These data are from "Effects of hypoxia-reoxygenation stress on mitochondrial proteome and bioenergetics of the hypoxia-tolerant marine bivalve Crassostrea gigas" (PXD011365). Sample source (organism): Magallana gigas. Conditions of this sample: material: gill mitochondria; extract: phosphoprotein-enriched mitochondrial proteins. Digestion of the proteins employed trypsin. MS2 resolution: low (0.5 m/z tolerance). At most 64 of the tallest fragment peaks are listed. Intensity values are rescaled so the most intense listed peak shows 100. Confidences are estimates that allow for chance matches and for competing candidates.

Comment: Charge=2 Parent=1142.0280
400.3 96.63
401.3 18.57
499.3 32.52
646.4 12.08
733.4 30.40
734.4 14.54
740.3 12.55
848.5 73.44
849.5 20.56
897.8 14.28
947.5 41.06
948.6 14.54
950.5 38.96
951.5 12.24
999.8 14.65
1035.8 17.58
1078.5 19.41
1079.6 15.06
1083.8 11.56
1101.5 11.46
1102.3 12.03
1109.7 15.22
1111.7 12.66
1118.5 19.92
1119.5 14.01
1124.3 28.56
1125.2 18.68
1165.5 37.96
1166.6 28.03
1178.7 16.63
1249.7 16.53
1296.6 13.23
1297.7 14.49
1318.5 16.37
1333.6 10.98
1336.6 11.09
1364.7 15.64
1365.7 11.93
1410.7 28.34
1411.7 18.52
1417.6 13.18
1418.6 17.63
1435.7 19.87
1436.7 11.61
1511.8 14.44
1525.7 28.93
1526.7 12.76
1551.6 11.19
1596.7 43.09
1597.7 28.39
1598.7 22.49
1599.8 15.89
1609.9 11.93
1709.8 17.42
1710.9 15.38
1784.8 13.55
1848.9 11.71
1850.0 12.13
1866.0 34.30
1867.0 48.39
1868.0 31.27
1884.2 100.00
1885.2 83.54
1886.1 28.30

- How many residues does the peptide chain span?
  Residues: 20.

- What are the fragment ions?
  * 400.3 = y3
* 499.3 = y4
* 646.4 = y5
* 733.4 = y6
* 848.5 = y7
* 947.5 = y8
* 1078.5 = y9
* 1165.5 = y10
* 1296.6 = y11
* 1410.7 = y12
* 1525.7 = y13
* 1596.7 = y14
* 1709.8 = y15
* 1118.5 = b10
* 1336.6 = b12
* 1435.7 = b13
* 1784.8 = b16
* 740.3 = b7-18
* 1101.5 = b10-17
* 1318.5 = b12-18
* 1417.6 = b13-18
* 1418.6 = b13-17
* 401.3 = y3 M+1
* 734.4 = y6 M+1
* 849.5 = y7 M+1
* 948.6 = y8 M+1
* 1079.6 = y9 M+1
* 1119.5 = b10 M+1
* 1166.6 = y10 M+1
* 1411.7 = y12 M+1
* 1436.7 = b13 M+1
* 1526.7 = y13 M+1
* 1597.7 = y14 M+1
* 1710.9 = y15 M+1

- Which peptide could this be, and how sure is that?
    AWNTTLADNMSMVDSFVPQR, probability 99%